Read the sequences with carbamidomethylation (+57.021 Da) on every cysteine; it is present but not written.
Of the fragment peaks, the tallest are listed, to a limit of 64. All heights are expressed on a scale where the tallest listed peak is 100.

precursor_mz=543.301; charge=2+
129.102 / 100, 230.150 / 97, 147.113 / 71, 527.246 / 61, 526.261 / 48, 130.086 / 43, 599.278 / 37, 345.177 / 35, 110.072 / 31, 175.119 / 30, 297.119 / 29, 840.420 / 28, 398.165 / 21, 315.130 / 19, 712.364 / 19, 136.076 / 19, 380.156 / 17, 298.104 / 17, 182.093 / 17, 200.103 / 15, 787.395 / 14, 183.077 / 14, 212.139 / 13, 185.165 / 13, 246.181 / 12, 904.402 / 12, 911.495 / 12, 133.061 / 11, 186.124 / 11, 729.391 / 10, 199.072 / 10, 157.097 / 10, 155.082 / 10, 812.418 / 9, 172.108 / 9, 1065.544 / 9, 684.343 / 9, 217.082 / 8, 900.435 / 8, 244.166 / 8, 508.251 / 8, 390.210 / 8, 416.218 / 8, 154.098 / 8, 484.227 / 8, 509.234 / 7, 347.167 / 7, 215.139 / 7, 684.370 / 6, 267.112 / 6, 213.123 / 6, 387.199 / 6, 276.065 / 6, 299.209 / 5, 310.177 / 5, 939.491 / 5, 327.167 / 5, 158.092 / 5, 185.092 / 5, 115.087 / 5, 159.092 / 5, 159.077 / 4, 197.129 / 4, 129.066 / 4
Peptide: TERPDIQVK - 0.99
Chemical formula: C46H80N14O16
Intensity explained: 31%
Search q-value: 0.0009
Measured neutral mass: 1084.587 Da
Order not fixed by the main ion series: T1-R3, P4-D5
Fragment matches: 129.10 [y1-H2O]; 130.09 [y1-NH3]; 147.11 [y1]; 244.17 [y4(2+)]; 246.18 [y2]; 387.20 [b3]; 599.28 [b5]; 684.37 [a6]; 712.36 [b6]; 840.42 [b7]; 911.50 [a8]; 939.49 [b8]

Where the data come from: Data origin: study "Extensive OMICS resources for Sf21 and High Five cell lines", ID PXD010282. The study covers Spodoptera frugiperda and Trichoplusia ni. Recorded for this sample: strain: Sf21; material: cells; extract: tryptic peptides, high pH reversed-phase prefractionated; method: MaxQuant Andromeda peak list, HCD FTMS. The enzyme used for digestion was trypsin. Fragment peaks have been charge-reduced to 1+ wherever their charge could be determined.